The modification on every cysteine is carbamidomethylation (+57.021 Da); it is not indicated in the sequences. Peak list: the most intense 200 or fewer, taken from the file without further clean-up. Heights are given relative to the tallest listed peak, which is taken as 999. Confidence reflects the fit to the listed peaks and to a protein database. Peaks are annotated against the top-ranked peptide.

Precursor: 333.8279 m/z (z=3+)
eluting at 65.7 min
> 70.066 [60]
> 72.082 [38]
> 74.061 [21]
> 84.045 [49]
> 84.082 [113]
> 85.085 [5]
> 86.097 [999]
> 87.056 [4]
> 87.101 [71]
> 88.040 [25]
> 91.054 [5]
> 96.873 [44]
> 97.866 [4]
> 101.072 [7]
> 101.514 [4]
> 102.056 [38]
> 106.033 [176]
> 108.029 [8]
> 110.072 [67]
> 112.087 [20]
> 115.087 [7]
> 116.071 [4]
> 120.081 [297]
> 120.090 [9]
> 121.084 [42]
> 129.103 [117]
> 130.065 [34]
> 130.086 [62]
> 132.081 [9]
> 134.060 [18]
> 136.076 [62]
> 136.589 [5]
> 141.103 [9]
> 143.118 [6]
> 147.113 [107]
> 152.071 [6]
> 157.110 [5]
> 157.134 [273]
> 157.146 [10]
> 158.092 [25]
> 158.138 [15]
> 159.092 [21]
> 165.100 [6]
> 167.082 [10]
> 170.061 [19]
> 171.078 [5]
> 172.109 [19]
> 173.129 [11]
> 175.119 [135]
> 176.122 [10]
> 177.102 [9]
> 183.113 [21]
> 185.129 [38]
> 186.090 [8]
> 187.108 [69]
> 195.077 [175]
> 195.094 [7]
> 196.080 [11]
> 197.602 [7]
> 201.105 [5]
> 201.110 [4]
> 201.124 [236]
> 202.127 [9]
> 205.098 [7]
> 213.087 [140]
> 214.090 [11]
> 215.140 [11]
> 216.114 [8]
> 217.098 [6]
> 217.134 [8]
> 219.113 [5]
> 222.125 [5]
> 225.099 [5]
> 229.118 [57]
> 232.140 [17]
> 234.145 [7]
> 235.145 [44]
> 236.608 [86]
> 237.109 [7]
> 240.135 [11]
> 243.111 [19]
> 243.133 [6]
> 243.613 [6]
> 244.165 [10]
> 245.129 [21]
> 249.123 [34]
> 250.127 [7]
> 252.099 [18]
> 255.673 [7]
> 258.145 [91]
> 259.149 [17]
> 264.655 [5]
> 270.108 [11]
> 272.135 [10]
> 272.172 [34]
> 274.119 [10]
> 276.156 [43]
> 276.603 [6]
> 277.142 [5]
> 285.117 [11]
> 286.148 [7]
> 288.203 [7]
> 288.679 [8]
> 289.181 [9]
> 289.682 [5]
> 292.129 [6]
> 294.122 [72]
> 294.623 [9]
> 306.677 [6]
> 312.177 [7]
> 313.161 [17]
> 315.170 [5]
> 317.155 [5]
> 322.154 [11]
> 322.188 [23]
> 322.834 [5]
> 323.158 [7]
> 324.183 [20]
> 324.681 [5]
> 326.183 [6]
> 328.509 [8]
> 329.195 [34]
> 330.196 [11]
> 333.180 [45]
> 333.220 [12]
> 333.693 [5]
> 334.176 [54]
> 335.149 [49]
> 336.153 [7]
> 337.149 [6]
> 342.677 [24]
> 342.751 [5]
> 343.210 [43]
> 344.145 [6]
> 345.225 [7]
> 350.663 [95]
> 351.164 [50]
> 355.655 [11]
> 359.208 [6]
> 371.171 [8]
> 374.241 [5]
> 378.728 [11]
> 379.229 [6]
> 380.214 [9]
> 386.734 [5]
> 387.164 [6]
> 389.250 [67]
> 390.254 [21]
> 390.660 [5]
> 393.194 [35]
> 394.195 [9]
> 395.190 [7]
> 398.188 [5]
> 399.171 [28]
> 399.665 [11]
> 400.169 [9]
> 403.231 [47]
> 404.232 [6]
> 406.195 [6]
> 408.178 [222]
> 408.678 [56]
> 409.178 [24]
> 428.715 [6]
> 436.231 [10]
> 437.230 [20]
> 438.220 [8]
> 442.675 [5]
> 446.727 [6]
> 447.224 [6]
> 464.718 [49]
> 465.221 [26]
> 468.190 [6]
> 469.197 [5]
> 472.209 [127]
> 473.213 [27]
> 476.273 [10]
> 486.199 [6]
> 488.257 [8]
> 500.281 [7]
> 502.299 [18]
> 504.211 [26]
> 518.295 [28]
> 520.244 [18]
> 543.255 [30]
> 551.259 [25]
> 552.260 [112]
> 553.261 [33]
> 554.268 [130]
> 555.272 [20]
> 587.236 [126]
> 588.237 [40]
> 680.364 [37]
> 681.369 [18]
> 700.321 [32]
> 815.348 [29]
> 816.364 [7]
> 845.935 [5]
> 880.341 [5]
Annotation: 175.119 -> y1 +R; 472.209 -> y3 +HC; 236.608 -> y3^2+; 587.236 -> y4 +D; 294.122 -> y4^2+; 700.321 -> y5 +L; 350.663 -> y5^2+; 815.348 -> y6 +D; 408.178 -> y6^2+; 464.718 -> y7^2+ +L; 185.129 -> b2 +AL; 157.110 -> y1-H2O; 158.092 -> y1-NH3; 285.117 -> y4-H2O^2+; 399.171 -> y6-H2O^2+; 399.665 -> y6-NH3^2+; 157.134 -> a2; 201.124 -> int(LD-CO); 229.118 -> int(LD); 344.145 -> int(DLD); 86.097 -> immonium L/I; 88.040 -> immonium D; 110.072 -> immonium H; 112.087 -> immonium R-NH3; 87.101 -> immonium L/I isotope; 158.138 -> a2 isotope; 176.122 -> y1 isotope; 202.127 -> int(LD-CO) isotope; 237.109 -> y3^2+ isotope; 294.623 -> y4^2+ isotope; 351.164 -> y5^2+ isotope; 400.169 -> y6-NH3^2+ isotope; 408.678 -> y6^2+ isotope; 409.178 -> y6^2+ 2nd isotope; 465.221 -> y7^2+ isotope; 473.213 -> y3 isotope; 588.237 -> y4 isotope
Top hit: ALDLDHCR
Reliability: near certain
Molecular formula: C40H66N14O14S | Matched intensity: 45% | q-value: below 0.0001 | Neutral mass: 998.462 Da | Stretches of unproven order: H6-C7

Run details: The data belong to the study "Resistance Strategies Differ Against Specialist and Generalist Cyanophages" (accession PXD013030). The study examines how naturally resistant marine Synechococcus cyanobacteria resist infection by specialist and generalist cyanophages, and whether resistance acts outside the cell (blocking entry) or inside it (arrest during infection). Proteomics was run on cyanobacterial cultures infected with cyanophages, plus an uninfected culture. Digestion protease: trypsin. Setup: Q Exactive, HCD.